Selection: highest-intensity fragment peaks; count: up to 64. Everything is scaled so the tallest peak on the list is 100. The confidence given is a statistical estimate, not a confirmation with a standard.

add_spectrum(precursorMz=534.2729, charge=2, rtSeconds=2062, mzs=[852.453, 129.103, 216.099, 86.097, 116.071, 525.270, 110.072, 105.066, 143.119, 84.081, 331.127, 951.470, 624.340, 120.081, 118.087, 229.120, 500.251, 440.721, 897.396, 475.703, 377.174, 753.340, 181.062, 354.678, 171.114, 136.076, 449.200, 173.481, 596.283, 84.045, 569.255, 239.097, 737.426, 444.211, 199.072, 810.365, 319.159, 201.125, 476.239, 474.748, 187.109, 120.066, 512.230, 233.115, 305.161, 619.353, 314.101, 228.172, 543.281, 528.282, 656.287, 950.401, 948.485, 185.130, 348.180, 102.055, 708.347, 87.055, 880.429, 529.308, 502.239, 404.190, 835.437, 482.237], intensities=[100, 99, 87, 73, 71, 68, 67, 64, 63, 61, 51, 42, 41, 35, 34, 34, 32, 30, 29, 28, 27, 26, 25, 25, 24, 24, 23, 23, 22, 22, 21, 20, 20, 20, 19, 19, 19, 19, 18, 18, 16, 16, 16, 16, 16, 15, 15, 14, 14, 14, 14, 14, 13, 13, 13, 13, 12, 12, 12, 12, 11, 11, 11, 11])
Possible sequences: {"SQDIVKYNT": "firm"}
PTMs: none
Mass error: +1.6 ppm
Explained intensity: 37%
Bond coverage: 5 of 8
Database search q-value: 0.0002
From protein: Eukaryotic translation initiation factor 3 subunit H (EIF3H, O15372)
Location: 254-262
Protein's organism: Homo sapiens
Precursor neutral mass: 1066.531 Da
Identified fragments:
ion	m/z
imm(Q-17)	84.045
imm(K-17)	84.081
imm(L/I)	86.097
imm(N)	87.055
y1-18	102.055
y1	120.066
imm(Y)	136.076
b2-17	199.072
b2	216.099
b3-17	314.101
b3	331.127
b4	444.211
b8^2	474.748
y4	525.270
b5	543.281
y5	624.340
y6	737.426
y7	852.453
b8	948.485

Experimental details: Sampled organism(s): Homo sapiens. Conditions of this sample: run type: fraction series; strain: SK-N-MC expressing HLA-A*02:01; material: cells; health: Ewing sarcoma; treatment: interferon gamma; dose: 100 IU/mL; time: 24 h; extract: HLA class I peptides (bb7.2 immunoprecipitation); fraction: 1. Data were acquired on peptides that had not been treated with a protease. Fragmentation: HCD; instrument: Orbitrap Fusion.